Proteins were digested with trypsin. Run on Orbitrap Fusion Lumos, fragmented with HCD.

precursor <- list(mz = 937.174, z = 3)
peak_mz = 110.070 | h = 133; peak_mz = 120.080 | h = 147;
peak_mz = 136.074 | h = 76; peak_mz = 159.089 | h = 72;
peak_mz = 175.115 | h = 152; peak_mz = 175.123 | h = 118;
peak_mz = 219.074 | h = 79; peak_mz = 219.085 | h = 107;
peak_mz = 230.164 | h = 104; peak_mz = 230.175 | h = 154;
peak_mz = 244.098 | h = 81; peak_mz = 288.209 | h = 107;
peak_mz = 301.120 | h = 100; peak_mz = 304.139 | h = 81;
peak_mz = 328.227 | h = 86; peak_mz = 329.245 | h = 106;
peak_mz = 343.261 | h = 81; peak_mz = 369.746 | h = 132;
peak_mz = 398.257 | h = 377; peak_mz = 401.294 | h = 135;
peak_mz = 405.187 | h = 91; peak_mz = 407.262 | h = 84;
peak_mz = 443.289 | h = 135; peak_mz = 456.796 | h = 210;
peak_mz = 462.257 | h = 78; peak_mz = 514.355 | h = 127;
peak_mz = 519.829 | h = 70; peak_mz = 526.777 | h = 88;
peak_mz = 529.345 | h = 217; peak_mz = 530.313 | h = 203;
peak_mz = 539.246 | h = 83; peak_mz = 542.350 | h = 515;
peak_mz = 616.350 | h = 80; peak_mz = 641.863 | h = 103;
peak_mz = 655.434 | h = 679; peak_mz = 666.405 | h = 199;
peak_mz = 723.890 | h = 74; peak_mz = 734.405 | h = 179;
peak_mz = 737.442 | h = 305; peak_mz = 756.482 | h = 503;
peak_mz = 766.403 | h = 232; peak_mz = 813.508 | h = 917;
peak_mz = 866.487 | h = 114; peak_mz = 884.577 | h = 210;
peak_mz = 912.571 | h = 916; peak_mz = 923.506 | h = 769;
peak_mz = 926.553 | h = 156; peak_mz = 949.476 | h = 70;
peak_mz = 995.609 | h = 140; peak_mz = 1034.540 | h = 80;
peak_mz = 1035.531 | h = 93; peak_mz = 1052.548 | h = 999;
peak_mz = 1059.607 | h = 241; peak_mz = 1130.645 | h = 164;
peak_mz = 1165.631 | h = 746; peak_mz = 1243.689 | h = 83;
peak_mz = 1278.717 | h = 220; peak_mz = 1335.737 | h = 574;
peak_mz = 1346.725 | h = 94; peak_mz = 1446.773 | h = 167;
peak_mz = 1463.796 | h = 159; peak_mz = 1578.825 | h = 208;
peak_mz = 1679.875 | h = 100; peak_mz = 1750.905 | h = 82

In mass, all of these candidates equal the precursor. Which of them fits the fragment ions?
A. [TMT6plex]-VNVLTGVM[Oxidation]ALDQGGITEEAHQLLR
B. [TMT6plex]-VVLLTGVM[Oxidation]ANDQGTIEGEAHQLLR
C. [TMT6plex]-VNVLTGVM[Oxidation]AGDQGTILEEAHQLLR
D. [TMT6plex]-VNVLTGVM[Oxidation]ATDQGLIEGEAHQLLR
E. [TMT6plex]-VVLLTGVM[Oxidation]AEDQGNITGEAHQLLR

Best fit: D
The counts of b and y ions that match are 20 for A, 14 for B, 19 for C, 24 for D and 10 for E.

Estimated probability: 99%
Ion assignments:
110.070,immonium H
405.187,int. TGVM[Oxidation]
462.257,y8^2
514.355,a3
526.777,y9^2
529.345,y4
542.350,b3
655.434,b4
666.405,y5
723.890,y13-NH3^2
737.442,y6
756.482,b5
813.508,b6
866.487,y7
884.577,a7
912.571,b7
923.506,y8
949.476,y17^2
995.609,b8-CH4SO
1034.540,y9-H2O
1035.531,y9-NH3
1052.548,y9
1059.607,b8
1130.645,b9
1165.631,y10
1278.717,y11
1335.737,y12
1346.725,b11
1446.773,y13-NH3
1463.796,y13
1578.825,y14
1679.875,y15
1750.905,y16